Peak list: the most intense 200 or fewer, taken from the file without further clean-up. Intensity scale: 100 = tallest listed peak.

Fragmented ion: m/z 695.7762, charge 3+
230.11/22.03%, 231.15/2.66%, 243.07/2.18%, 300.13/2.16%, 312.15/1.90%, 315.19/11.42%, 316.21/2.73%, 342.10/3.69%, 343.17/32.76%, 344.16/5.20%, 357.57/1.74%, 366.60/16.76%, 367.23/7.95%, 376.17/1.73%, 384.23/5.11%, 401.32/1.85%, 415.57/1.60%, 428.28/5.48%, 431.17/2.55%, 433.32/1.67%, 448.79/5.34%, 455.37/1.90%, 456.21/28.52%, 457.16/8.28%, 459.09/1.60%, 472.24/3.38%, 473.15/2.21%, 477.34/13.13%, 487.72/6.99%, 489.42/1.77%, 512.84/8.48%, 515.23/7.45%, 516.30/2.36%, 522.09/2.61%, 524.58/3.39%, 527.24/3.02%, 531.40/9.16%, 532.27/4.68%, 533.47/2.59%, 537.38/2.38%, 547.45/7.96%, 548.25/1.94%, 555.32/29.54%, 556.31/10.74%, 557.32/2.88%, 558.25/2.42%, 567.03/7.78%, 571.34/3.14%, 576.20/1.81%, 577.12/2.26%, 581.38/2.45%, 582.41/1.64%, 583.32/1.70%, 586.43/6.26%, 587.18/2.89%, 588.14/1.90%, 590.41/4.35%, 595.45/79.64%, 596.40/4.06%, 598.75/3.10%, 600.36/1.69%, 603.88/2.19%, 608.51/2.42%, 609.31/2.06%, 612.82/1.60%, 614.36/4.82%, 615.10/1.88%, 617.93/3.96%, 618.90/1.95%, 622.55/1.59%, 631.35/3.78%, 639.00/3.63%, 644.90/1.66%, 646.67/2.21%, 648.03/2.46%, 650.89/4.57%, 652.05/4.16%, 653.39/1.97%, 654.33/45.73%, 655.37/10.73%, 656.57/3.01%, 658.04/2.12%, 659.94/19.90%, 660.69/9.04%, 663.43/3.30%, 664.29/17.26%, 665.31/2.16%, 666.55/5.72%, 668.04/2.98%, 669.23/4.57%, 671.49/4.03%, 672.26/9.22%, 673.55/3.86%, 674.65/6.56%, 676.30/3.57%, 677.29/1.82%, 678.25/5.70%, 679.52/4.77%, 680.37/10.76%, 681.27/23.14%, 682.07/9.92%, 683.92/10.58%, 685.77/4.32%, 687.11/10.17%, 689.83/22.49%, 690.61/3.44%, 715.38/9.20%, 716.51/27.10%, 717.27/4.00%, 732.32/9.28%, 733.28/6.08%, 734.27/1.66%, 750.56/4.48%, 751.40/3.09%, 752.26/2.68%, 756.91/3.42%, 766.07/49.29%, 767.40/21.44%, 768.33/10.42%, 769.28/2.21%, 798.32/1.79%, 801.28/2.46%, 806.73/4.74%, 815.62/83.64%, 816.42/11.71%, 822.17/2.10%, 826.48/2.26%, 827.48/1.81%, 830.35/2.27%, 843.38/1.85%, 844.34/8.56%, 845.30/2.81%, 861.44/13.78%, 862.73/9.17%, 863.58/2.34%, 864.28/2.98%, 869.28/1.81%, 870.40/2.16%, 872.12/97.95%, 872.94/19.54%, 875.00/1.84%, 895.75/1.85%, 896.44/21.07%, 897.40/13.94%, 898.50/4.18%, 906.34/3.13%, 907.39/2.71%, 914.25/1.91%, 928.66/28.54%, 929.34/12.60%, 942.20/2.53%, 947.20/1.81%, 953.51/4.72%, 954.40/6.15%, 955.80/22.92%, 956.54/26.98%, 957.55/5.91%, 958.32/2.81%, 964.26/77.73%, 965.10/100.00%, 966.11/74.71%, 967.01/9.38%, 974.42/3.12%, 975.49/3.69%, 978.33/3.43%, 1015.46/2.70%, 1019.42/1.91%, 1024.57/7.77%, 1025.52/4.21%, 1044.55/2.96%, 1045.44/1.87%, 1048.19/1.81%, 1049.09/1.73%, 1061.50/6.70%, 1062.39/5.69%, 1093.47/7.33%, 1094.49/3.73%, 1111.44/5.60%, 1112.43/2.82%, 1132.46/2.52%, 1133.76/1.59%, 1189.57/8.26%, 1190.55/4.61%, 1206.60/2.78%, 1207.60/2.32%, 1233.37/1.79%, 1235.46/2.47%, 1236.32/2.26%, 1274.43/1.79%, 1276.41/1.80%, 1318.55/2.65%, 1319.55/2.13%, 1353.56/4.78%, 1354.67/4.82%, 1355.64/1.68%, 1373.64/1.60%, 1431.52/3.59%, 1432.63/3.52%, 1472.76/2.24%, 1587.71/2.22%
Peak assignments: 315.19 is a(1) | 343.17 is b(1) | 366.60 is y(5)^2 | 456.21 is b(2) | 457.16 is b(2) M+1 | 477.34 is b(7)^2 | 512.84 is b(8)^2 | 515.23 is y(3)-NH3 | 516.30 is y(3)-NH3 M+1 | 527.24 is a(3) | 531.40 is y(8)^2 | 555.32 is b(3) | 595.45 is y(10)^2 | 631.35 is y(4) | 654.33 is b(4) | 655.37 is b(4) M+1 | 659.94 is y(11)^2 | 689.83 is precursor-H2O^3 | 715.38 is y(5)-NH3 | 716.51 is y(12)^2 | 732.32 is y(5) | 766.07 is y(13)^2 | 767.40 is b(5) | 768.33 is b(5) M+1 | 815.62 is y(14)^2 | 844.34 is y(6)-NH3 | 845.30 is y(6)-NH3 M+1 | 861.44 is y(6) | 872.12 is y(15)^2 | 896.44 is b(6) | 897.40 is b(6) M+1 | 953.51 is b(7) | 955.80 is b(14)^2 | 974.42 is y(7) | 1024.57 is b(8) | 1025.52 is b(8) M+1 | 1061.50 is y(8) | 1062.39 is y(8) M+1 | 1132.46 is y(9) | 1189.57 is y(10) | 1190.55 is y(10) M+1 | 1318.55 is y(11) | 1319.55 is y(11) M+1
Peptide call: (tmt)-LIVVLEGASLETVK(tmt)VG
Probability correct: 0.90
Close rivals: n/a
Mods: a TMT 6/10/11-plex tag on the N-terminus and a TMT 6/10/11-plex tag on K14
Theoretical neutral mass: 2084.2862 Da
Share of listed intensity explained: 46%
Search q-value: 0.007
Source protein: Ribosomal RNA small subunit methyltransferase NEP1 (EMG1, Q92979)
Protein positions: 43-58
Taxon: Homo sapiens
Precursor neutral mass: 2084.307 Da
Termini: one end was not made by the enzyme

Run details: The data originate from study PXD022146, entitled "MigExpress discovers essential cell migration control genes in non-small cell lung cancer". Organism of origin: Homo sapiens. Proteolysis was carried out with trypsin. For these measurements the instrument was Orbitrap Fusion Lumos and fragmentation was done by CID. Expect fragment mass errors of up to 0.5 m/z.